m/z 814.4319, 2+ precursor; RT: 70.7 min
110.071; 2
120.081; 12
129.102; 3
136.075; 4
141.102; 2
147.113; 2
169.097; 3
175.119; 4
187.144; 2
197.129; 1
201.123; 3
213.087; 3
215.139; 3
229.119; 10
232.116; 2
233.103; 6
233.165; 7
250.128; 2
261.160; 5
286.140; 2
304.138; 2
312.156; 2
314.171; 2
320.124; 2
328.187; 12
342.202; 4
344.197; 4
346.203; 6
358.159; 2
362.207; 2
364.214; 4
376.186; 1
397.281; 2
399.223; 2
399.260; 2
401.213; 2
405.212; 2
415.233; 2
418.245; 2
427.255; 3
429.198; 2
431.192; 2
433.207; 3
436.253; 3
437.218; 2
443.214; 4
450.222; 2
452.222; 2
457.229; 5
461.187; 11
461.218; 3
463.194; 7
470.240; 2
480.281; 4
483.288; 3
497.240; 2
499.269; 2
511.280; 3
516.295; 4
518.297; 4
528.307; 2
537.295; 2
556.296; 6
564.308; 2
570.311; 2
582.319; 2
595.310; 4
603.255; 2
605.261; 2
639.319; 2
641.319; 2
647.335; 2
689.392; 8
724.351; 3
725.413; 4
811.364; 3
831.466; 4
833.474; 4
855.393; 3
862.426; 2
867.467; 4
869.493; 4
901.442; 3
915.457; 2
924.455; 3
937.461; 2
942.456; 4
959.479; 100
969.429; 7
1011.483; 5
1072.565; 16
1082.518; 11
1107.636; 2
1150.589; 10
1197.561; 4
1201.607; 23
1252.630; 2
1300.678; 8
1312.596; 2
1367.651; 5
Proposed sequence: LDVVEIPTNMPMIR
Confidence in the match: 0.99
PTMs: none; Share of listed intensity explained: 44%; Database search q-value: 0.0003; Measured neutral mass: 1626.849 Da; Order taken from the database: L1-D2, T8-N9, P11-I13
Matched peaks: y1 (175.12); a2 (201.12); b2 (229.12); internal DVV (314.17); b3 (328.19); internal VEI (342.20); a4 (399.26); b4 (427.26); internal DVVE (443.21); y4-NH3 (499.27); y4 (516.30); a5 (528.31); b5 (556.30); y5 (647.34); y7 (862.43); y8-NH3 (942.46); y8 (959.48); y9 (1072.57); y10 (1201.61); y11 (1300.68)

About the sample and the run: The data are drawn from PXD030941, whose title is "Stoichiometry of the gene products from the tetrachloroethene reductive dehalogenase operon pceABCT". Proteins were proteolysed with trypsin. Data acquired on Orbitrap Exploris 480.